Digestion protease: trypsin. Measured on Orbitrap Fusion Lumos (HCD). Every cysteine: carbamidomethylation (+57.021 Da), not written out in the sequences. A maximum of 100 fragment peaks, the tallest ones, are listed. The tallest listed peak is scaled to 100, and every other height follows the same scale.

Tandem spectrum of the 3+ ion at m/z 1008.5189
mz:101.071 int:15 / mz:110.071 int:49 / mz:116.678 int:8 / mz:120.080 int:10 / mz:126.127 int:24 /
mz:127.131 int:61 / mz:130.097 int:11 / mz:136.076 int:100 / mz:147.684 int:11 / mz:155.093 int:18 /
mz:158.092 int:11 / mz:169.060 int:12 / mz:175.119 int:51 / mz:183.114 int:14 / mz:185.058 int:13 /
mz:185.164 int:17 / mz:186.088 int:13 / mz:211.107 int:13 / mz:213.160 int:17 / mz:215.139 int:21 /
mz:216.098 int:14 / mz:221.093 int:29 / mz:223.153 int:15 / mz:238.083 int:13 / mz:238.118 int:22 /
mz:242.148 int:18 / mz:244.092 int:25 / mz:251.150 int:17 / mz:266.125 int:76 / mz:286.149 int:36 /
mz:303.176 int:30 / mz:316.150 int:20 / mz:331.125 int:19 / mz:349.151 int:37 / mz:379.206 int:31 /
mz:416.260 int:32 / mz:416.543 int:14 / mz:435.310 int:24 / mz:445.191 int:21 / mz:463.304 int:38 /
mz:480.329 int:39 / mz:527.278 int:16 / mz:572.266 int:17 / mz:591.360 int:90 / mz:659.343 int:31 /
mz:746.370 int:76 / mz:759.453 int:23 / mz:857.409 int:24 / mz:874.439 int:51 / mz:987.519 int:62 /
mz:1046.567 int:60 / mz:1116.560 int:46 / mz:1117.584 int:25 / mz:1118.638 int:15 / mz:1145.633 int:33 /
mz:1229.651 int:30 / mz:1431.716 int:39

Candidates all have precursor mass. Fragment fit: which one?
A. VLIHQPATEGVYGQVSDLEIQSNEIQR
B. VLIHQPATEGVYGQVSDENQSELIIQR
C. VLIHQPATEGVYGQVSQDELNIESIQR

Answer: A
Looking at matched b and y ions, we get 16 for A, 11 for B and 10 for C.

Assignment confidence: secure, 99%
Peak identities: immonium Q = 101.07, immonium H = 110.07, immonium Y = 136.08, y1-NH3 = 158.09, y1 = 175.12, a2 = 185.16, int. GQ = 186.09, b2 = 213.16, int. QS = 216.10, int. YG = 221.09, b4-H2O++ = 223.15, int. IQ = 242.15, int. NE = 244.09, int. IH = 251.15, int. HQ = 266.13, y2-NH3 = 286.15, y2 = 303.18, int. SDL = 316.15, int. SNE = 331.13, int. YGQ = 349.15, int. IHQ = 379.21, y3 = 416.26, a4 = 435.31, int. SDLE = 445.19, b4 = 463.30, b5 = 591.36, y5 = 659.34, y6 = 746.37, b7 = 759.45, y7-NH3 = 857.41, y7 = 874.44, y8 = 987.52, b10 = 1046.57, y9 = 1116.56, b11 = 1145.63, y10 = 1229.65, y12 = 1431.72